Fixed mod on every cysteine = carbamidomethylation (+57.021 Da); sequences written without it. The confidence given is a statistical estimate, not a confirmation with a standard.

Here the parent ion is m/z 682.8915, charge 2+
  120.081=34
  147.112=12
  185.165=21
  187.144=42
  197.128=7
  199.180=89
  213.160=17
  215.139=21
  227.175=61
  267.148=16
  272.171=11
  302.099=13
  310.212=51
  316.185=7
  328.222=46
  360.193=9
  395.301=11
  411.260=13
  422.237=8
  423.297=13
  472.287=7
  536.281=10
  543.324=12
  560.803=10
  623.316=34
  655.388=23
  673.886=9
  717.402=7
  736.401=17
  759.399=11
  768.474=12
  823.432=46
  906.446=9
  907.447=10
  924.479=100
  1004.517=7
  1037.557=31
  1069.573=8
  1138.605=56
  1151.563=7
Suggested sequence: LLTITSISNFQK
Reliability: 0.99
Competing matches: nothing close
Modifications: none
Elemental formula: C62H105N15O19
Theoretical neutral mass: 1363.7711 Da
Precursor mass error: -2.0 ppm
Cleavages seen: 9 of 11
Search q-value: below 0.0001
From protein: LytR family transcriptional regulator (BSQ49_02715, A0A3Q8CBG1)
Neutral mass: 1363.768 Da
Order not fixed by the main ion series: F10-Q11
Marked peaks: y8 at 924.479, a2 at 199.180, b2 at 227.175, y10 at 1138.605, b3-H2O at 310.212, y7 at 823.432, b3 at 328.222, internal LT-CO at 187.144, immonium F at 120.081, y5 at 623.316, y9 at 1037.557, internal LT at 215.139, y6 at 736.401, b4-H2O at 423.297, y1 at 147.112, y4 at 536.281, y10-H2O^2 at 560.803, y8-NH3 at 907.447, y6-NH3^2 at 360.193, prec-H2O^2 at 673.886, y3 at 422.237, internal LT-H2O at 197.128, internal TIT at 316.185

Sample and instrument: Enzyme used for proteolysis: trypsin. Instrument = Q Exactive HF; fragmentation = HCD.